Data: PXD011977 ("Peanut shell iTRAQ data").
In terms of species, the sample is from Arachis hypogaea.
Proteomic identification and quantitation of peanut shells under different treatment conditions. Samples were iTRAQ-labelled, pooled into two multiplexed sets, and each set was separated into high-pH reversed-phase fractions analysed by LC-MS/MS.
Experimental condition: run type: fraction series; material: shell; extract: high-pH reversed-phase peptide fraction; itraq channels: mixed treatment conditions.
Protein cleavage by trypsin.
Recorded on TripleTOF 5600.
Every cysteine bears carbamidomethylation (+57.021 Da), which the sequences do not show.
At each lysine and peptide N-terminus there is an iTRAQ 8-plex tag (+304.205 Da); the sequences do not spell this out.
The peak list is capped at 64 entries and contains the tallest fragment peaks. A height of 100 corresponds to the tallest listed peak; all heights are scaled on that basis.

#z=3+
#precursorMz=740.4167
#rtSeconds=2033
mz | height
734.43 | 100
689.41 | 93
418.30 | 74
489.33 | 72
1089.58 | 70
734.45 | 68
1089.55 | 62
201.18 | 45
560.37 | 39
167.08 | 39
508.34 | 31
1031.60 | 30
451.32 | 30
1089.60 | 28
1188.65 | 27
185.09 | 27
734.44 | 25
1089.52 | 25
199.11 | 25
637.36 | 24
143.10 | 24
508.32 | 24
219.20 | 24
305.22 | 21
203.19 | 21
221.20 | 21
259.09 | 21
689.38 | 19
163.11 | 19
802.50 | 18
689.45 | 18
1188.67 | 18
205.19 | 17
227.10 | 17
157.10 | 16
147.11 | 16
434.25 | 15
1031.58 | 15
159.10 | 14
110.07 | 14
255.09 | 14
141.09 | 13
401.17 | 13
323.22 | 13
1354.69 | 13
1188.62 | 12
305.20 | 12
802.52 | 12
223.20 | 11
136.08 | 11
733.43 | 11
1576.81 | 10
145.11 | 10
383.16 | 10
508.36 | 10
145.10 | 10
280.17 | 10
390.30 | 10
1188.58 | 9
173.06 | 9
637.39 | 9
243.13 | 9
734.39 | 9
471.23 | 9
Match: LAAELGDDVPSLPEGK
Match confidence: firm, 99%
Modified residues: only the fixed ones | Chemical formula: C84[13C]14H163N23[15N]2O32 | Error: -1.1 ppm | Intensity explained: 46% | Observed mass: 2218.228 Da | Order not fixed by the main ion series: G6-D8, P10-L12
Assignments:
- 451.32: y1
- 508.34: y2
- 637.39: y3
- 734.44: y4
- 1031.60: y7
- 418.30: b1
- 489.33: b2
- 560.37: b3
- 689.41: b4
- 802.50: b5
- 1089.58: b8
- 1188.65: b9
- 1354.69: b11-H2O
- 390.30: a1
- 734.43: p-H2O+++
- 173.06: internal GD
- 199.11: internal PE-CO
- 227.10: internal PE
- 243.13: internal EL
- 401.17: internal LGDD